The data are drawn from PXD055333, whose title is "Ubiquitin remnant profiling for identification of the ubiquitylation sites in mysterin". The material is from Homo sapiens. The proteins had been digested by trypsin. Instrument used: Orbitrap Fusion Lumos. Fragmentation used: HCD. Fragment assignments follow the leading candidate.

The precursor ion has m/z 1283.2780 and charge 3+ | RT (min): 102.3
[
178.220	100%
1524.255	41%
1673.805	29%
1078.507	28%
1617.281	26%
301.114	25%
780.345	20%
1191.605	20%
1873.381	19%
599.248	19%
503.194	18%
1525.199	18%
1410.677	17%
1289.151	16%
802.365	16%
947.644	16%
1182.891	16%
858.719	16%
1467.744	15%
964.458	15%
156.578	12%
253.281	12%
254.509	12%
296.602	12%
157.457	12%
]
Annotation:
780.345,y6
964.458,y8 +AL
1078.507,y9 +N
1191.605,y10 +I
301.114,b3 +DGQ
503.194,b5 +AM
802.365,b7 +LW
599.248,b6-NH3
Sequence: DGQAMLWDLNEGK(gg)HLYTLDGGDIINALC(cam)FSPNR 60%